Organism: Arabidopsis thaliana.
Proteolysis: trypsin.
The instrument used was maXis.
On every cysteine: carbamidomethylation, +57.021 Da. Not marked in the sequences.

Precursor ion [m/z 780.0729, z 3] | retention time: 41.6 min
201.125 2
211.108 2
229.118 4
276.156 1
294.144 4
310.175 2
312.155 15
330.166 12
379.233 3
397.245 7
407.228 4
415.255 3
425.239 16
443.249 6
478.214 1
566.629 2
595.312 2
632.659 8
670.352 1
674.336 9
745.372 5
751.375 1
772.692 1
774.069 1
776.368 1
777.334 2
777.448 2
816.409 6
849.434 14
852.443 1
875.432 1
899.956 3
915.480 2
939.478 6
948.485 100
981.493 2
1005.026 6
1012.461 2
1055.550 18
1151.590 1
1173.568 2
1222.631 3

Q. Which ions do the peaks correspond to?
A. y2+ at 276.156 | y4+ at 478.214 | y6+ at 674.336 | y7+ at 745.372 | y8+ at 816.409 | y9+ at 915.480 | y11+ at 1173.568 | y14++ at 751.375 | y16++ at 849.434 | y17++ at 899.956 | y18++ at 948.485 | y19++ at 1005.026 | y19+++ at 670.352 | y20++ at 1055.550 | b2+ at 229.118 | b3+ at 330.166 | b4+ at 443.249 | y18-H2O++ at 939.478 | b2-H2O+ at 211.108 | b3-H2O+ at 312.155 | b4-H2O+ at 425.239 | a2+ at 201.125 | a4+ at 415.255 | precursor-H2O+++ at 774.069 | int PTPVAE at 595.312

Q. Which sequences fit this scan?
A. EVTIPTPVAEKEEVAAPVSDEK
How sure: 0.99
Competing matches: none in contention